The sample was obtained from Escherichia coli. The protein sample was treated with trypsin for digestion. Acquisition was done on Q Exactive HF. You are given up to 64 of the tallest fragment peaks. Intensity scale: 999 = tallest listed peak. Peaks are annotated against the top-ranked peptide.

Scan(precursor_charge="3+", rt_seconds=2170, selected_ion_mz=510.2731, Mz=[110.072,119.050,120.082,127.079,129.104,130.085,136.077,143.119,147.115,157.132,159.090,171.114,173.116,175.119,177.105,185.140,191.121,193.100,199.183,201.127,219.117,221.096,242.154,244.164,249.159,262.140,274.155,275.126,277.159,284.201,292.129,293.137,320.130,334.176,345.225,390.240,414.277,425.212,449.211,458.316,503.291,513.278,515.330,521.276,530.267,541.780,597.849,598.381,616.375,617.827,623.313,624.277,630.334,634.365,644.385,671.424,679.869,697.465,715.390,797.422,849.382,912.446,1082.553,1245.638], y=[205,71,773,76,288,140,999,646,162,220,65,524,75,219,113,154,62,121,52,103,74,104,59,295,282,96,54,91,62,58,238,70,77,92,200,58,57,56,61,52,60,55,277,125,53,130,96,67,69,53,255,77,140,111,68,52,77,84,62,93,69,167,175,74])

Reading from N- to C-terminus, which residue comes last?
K = lysine.

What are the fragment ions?
* 129.104 = y1-H2O+
* 130.085 = y1-NH3+
* 136.077 = Y immonium
* 143.119 = a2+
* 147.115 = y1+
* 171.114 = b2+
* 262.140 = y2+
* 284.201 = b3+
* 334.176 = internal LYG
* 390.240 = y3+
* 513.278 = y8++
* 521.276 = y4+
* 541.780 = y9++
* 623.313 = y10++
* 634.365 = y5+
* 679.869 = y11++
* 715.390 = y12++
* 797.422 = y6+
* 912.446 = y7+
* 1082.553 = y9+
* 1245.638 = y10+

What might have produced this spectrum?
- VALYGIDYLMKDK (prob. 0.99)

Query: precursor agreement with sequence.
Computed m/z 510.2742, giving -2.1 ppm error.

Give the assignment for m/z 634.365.
Peak at m/z 634.365, assigned y5+: the last 5 residues (LMKDK), charge 1+.

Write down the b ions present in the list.
b2 and b3.